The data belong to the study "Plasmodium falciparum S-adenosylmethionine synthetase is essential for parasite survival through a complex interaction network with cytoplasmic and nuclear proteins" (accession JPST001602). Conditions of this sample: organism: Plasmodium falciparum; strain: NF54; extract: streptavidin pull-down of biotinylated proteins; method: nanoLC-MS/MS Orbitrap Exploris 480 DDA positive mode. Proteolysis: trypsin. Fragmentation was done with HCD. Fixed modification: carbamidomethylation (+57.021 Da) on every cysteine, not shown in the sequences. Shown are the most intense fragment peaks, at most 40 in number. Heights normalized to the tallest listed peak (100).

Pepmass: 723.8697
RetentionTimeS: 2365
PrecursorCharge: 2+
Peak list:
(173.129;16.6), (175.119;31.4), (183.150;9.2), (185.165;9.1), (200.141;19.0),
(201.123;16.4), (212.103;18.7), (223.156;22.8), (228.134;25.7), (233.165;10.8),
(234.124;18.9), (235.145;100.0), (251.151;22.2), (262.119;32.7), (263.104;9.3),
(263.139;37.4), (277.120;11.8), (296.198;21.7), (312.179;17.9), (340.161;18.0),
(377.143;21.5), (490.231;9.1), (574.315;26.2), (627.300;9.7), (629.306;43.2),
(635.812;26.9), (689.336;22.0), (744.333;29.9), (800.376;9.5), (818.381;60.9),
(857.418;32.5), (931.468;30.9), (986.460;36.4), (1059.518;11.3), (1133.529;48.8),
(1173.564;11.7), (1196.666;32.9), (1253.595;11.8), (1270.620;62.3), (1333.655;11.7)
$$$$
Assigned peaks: 173.129: a2, 175.119: y1, 201.123: b2, 296.198: b3-H2O, 629.306: y5, 744.333: y6, 857.418: y7, 986.460: y8, 1133.529: y9, 1333.655: y11
Peptide matches:
#1 ISIFEIDGSYFR	99%
Mods: none
Molecular formula: C68H99N15O20
Calculated mass: 1445.7191 Da
Error: +4.0 ppm
Explained intensity: 28%
Observed mass: 1445.725 Da
Order taken from the database: G8-F11
Another precursor seems to contribute: YVINFDFPNQIEDYVHR (3+, m/z 723.69): 263.139: b2, 312.179: y2, 574.315: y4, 689.336: y5, 818.381: y6, 931.468: y7, 1059.518: y8, 1173.564: y9, 1270.620: y10